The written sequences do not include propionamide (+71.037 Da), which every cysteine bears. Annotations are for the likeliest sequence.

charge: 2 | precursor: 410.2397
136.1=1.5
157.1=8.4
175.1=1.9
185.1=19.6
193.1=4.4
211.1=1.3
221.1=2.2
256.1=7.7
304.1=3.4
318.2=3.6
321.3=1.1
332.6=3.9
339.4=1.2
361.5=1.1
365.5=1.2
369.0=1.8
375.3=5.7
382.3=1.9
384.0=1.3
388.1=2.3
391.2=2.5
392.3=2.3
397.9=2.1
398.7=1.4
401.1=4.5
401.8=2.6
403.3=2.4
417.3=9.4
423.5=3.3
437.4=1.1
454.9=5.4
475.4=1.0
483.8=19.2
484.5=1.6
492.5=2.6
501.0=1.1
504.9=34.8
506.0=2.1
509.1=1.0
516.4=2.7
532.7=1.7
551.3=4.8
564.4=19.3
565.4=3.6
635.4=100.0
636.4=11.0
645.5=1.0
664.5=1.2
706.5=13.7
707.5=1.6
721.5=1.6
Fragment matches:
304.1  y2
417.3  y3
564.4  y4
635.4  y5
706.5  y6
185.1  b2
256.1  b3
403.3  b4
516.4  b5
375.3  a4
157.1  y1-H2O or a2
565.4  y4 M+1
636.4  y5 M+1
707.5  y6 M+1
Candidate: IAAFLER
Estimated probability: 0.99
Calculated monoisotopic mass: 818.4650 Da; Bond coverage: 5 of 6; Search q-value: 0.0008; Neutral mass: 818.465 Da

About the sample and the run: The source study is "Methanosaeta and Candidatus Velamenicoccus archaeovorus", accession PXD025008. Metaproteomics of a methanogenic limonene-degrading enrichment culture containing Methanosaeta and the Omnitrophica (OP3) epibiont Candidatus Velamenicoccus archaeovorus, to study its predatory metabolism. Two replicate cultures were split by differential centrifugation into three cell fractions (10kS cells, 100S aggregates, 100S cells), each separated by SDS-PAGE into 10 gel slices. Experimental condition: run type: fraction series; organism: Methanosaeta and Candidatus Velamenicoccus archaeovorus (enrichment culture); material: cells; medium: methanogenic medium with limonene as carbon source; extract: 10 000 S pellet (10kS cells); fraction: gel slice 10. enzyme=trypsin. Spectra were acquired by CID fragmentation; the instrument was LTQ Orbitrap Velos. Expect fragment mass errors of up to 0.5 m/z.